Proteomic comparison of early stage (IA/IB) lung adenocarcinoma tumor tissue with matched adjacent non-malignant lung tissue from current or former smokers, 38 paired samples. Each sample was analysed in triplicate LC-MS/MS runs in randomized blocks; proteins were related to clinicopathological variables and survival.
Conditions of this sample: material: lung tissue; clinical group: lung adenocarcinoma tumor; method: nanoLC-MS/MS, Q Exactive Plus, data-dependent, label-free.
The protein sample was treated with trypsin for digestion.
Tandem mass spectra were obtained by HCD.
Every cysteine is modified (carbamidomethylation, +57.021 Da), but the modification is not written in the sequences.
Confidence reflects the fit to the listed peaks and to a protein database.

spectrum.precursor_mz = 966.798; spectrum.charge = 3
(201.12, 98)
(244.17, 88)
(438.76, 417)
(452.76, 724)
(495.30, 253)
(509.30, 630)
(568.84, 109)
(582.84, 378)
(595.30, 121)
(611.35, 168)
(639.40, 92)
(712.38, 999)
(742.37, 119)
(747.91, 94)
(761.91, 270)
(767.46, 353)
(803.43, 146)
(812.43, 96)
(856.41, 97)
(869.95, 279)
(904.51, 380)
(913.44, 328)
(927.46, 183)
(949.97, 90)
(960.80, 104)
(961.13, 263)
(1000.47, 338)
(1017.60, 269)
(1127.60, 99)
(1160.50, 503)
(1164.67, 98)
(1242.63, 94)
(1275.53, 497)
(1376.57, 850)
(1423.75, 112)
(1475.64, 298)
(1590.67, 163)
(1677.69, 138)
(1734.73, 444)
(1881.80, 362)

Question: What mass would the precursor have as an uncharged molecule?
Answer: 2897.372 Da [(m/z − 1.00728) × 3].

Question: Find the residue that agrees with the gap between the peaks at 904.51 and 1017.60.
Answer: A residue mass of 113.08, that of leucine or isoleucine (L/I), matches the observed gap of 113.09.

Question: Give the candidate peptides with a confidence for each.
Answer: ILRQQQHLFGSN[Deamidated]VTDCSGNFCLFR
Conf.: 99%

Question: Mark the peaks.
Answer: 201.12 VT internal | 452.76 b7++ | 509.30 b8++ | 582.84 b9++ | 595.30 y4 | 611.35 b10++ | 639.40 b5 | 712.38 b12++ | 742.37 y5 | 761.91 b13++ | 767.46 b6 | 803.43 b14-H2O++ | 812.43 b14++ | 856.41 y6 | 869.95 b15++ | 904.51 b7 | 913.44 y7 | 949.97 b16++ | 960.80 precursor-H2O+++ | 961.13 precursor-NH3+++ | 1000.47 y8 | 1017.60 b8 | 1160.50 y9 | 1164.67 b9 | 1275.53 y10 | 1376.57 y11 | 1423.75 b12 | 1475.64 y12 | 1590.67 y13 | 1677.69 y14 | 1734.73 y15 | 1881.80 y16

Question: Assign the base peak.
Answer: The ion observed at m/z 712.38 is b12++. It represents the first 12 residues (ILRQQQHLFGSN), charge 2+.

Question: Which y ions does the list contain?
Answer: y4, y5, y6, y7, y8, y9, y10, y11, y12, y13, y14, y15 and y16.